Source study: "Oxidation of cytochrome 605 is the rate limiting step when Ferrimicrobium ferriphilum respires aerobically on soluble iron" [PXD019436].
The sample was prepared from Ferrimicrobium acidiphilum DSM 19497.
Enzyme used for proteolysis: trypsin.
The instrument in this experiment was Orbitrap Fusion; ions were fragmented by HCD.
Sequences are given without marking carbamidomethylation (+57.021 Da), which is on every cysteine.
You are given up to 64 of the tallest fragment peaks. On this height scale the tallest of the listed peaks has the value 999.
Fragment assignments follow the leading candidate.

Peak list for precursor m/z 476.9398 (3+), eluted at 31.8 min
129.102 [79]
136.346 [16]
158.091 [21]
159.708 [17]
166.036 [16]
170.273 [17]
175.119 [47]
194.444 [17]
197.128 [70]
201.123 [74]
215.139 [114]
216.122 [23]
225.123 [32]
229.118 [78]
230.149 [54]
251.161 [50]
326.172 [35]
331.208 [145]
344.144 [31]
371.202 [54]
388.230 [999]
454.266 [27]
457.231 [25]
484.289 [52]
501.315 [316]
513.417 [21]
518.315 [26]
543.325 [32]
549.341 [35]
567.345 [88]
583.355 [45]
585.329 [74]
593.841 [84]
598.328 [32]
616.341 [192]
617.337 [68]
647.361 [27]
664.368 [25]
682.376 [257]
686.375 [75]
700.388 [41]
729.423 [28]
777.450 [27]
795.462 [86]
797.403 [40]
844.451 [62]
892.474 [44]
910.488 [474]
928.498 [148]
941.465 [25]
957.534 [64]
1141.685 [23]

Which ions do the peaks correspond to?
  175.119 y1+ +R
  331.208 y3+ +GV
  388.230 y4+ +G
  501.315 y5+ +L
  251.161 y5++
  616.341 y6+ +N[Deamidated]
  729.423 y7+ +L
  844.451 y8+ +D
  957.534 y9+ +L
  593.841 y11++ +TK
  700.388 b6+
  928.498 b8+ +LN[Deamidated]
  158.091 y1-NH3+
  371.202 y4-NH3+
  484.289 y5-NH3+
  585.329 y11-NH3++
  225.123 b2-H2O+
  326.172 b3-H2O+
  454.266 b4-H2O+
  567.345 b5-H2O+
  682.376 b6-H2O+
  795.462 b7-H2O+
  910.488 b8-H2O+
  215.139 a2+
  201.123 int LD-CO
  229.118 int LD
  230.149 int TK
  344.144 int DLN[Deamidated]
  457.231 int LDLN[Deamidated]

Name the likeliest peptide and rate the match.
ELTKLDLN[Deamidated]LGGVR
Estimated probability: 99%